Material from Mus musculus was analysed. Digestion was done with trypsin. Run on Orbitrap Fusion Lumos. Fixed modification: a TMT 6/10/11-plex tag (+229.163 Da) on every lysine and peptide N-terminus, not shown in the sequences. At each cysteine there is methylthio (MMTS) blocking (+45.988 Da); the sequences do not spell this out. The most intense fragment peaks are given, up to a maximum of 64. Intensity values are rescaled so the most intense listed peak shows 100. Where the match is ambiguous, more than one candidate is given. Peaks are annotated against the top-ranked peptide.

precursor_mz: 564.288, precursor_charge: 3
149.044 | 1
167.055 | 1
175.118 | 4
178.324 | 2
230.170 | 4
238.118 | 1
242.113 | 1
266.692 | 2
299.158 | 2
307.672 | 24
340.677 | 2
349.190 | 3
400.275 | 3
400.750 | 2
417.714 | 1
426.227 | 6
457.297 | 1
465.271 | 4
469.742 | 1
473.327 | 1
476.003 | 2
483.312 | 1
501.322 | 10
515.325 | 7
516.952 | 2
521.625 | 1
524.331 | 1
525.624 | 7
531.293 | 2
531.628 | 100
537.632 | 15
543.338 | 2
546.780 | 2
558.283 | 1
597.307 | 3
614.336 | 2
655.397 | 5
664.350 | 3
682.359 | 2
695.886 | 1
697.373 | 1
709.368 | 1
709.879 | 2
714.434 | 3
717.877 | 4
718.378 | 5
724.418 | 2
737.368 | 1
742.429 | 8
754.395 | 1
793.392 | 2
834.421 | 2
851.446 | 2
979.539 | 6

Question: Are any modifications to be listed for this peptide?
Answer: Yes (phosphorylation on T9).

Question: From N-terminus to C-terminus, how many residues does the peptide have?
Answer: Peptide length = 14 residues.

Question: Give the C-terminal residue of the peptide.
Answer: R, that is, arginine.

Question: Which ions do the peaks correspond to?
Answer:
y1: 175.12
y5: 614.34
y5^2: 307.67
b2: 400.28
b3: 501.32
b5: 655.40
b6: 742.43
y5-17: 597.31
y5-17^2: 299.16
y6-98: 697.37
y6-98^2: 349.19
y7-98: 754.40
y8-98: 851.45
y8-98^2: 426.23
y9-98^2: 469.74
y11-98^2: 546.78
b3-18: 483.31
b6-18: 724.42
b9-98: 979.54
b13-98^2: 709.88
a3: 473.33
a6: 714.43
parent-98^3: 531.63
parent-18^3: 558.28
int(PGS): 242.11
intact tag: 230.17

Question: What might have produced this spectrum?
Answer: GLTPGSPGT[Phospho]PGRER
Probability: 99%
Runners-up: none